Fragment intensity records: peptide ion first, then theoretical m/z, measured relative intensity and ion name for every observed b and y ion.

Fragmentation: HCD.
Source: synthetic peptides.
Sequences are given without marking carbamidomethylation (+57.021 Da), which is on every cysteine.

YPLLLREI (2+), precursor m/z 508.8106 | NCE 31
mz:132.102 ab:2.0 = y1
mz:261.123 ab:18.0 = b2
mz:374.207 ab:6.0 = b3
mz:417.246 ab:10.0 = y3
mz:427.279 ab:76.0 = y7 2+
mz:487.292 ab:2.0 = b4
mz:530.330 ab:42.0 = y4
mz:643.414 ab:97.0 = y5
mz:756.498 ab:100.0 = y6
mz:853.551 ab:44.0 = y7

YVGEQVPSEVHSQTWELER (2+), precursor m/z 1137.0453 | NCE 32
mz:175.119 ab:7.0 = y1
mz:263.139 ab:14.0 = b2
mz:304.162 ab:3.0 = y2
mz:320.160 ab:7.0 = b3
mz:417.246 ab:6.0 = y3
mz:449.203 ab:9.0 = b4
mz:546.288 ab:3.0 = y4
mz:577.262 ab:20.0 = b5
mz:593.286 ab:3.0 = y9 2+
mz:642.820 ab:2.0 = y10 2+
mz:676.330 ab:12.0 = b6
mz:732.367 ab:6.0 = y5
mz:799.384 ab:22.0 = y13 2+
mz:833.415 ab:8.0 = y6
mz:848.918 ab:9.0 = y14 2+
mz:961.474 ab:6.0 = y7
mz:989.457 ab:1.0 = b9
mz:1005.979 ab:6.0 = y17 2+
mz:1048.506 ab:20.0 = y8
mz:1055.514 ab:1.0 = y18 2+
mz:1185.565 ab:26.0 = y9
mz:1284.633 ab:10.0 = y10
mz:1413.676 ab:4.0 = y11
mz:1440.675 ab:1.0 = b13
mz:1500.708 ab:5.0 = y12
mz:1597.760 ab:100.0 = y13
mz:1696.829 ab:7.0 = y14
mz:1824.887 ab:2.0 = y15

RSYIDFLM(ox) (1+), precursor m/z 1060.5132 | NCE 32
mz:166.053 ab:1.0 = y1
mz:244.140 ab:2.0 = b2
mz:279.137 ab:2.0 = y2
mz:407.204 ab:2.0 = b3
mz:520.288 ab:4.0 = b4
mz:635.315 ab:100.0 = b5
mz:782.383 ab:10.0 = b6
mz:895.467 ab:20.0 = b7

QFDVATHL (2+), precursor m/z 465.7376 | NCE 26
mz:132.102 ab:1.0 = y1
mz:269.161 ab:31.0 = y2
mz:270.661 ab:2.0 = y5 2+
mz:276.134 ab:6.0 = b2
mz:328.174 ab:3.0 = y6 2+
mz:370.208 ab:24.0 = y3
mz:400.190 ab:12.0 = b7 2+
mz:401.708 ab:1.0 = y7 2+
mz:441.246 ab:100.0 = y4
mz:540.314 ab:25.0 = y5
mz:655.341 ab:49.0 = y6
mz:802.409 ab:8.0 = y7

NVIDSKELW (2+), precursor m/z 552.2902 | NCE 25
mz:205.097 ab:16.0 = y1
mz:214.119 ab:62.0 = b2
mz:318.181 ab:2.0 = y2
mz:327.203 ab:11.0 = b3
mz:445.735 ab:4.0 = y7 2+
mz:495.269 ab:2.0 = y8 2+
mz:575.319 ab:2.0 = y4
mz:662.351 ab:12.0 = y5
mz:777.378 ab:39.0 = y6
mz:786.399 ab:4.0 = b7
mz:890.462 ab:100.0 = y7
mz:899.483 ab:12.0 = b8

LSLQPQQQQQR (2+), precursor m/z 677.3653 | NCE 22
mz:175.119 ab:2.3 = y1
mz:201.123 ab:7.0 = b2
mz:303.178 ab:2.3 = y2
mz:314.207 ab:4.7 = b3
mz:431.236 ab:4.7 = y3
mz:442.266 ab:44.2 = b4
mz:456.736 ab:25.6 = y7 2+
mz:520.765 ab:16.3 = y8 2+
mz:559.295 ab:4.7 = y4
mz:577.307 ab:16.3 = y9 2+
mz:620.823 ab:4.7 = y10 2+
mz:687.353 ab:4.7 = y5
mz:912.465 ab:100.0 = y7
mz:1040.523 ab:4.7 = y8